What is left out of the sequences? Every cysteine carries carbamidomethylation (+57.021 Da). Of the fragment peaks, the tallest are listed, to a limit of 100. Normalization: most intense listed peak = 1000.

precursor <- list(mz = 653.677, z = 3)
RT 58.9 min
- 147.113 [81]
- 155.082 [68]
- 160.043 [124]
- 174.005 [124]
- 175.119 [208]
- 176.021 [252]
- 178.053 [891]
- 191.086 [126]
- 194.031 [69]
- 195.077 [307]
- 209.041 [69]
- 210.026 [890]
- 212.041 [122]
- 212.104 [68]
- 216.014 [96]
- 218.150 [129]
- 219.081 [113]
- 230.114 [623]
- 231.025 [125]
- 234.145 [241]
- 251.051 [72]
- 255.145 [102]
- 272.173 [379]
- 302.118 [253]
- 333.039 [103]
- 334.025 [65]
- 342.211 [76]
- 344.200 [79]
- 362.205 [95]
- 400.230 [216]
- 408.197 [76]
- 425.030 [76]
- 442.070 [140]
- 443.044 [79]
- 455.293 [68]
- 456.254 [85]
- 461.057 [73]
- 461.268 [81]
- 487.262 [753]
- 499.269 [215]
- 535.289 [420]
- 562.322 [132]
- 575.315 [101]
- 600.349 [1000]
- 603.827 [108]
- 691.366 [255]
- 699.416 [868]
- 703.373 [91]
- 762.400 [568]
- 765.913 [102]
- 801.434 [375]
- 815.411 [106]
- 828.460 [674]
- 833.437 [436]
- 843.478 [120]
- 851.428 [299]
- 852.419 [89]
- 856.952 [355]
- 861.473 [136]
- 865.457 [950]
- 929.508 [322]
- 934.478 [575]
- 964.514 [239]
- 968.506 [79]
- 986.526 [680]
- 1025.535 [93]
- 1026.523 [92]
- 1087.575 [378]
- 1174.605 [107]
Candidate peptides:
1. TQQATREPLTAAETVQSK 99%
Mods: none
Formula: C81H139N25O31
Calculated monoisotopic mass: 1958.0069 Da
Intensity explained: 30%
Cleavages seen: 13 of 17
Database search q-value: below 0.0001
Protein match: Aminoglycoside phosphotransferase domain-containing protein (PA4701, Q9HV96)
Protein positions: 479-496
Organism: Pseudomonas aeruginosa
What each peak is: 147.113 = y1, 234.145 = y2, 362.205 = y3, 461.268 = y4, 562.322 = y5, 691.366 = y6, 762.400 = y7, 833.437 = y8, 934.478 = y9, 765.913 = y14++, 801.434 = y15++, 865.457 = y16++, 230.114 = b2, 815.411 = b7, 408.197 = b7++, 1025.535 = b9, 856.952 = y16-NH3++, 212.104 = b2-H2O

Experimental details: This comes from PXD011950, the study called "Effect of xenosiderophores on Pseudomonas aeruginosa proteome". Sample from Pseudomonas aeruginosa PAO1. Experimental condition: strain: PAO1; material: cell lysate; medium: iron-starvation medium. The protein sample was treated with trypsin for digestion. For these measurements the instrument was Q Exactive.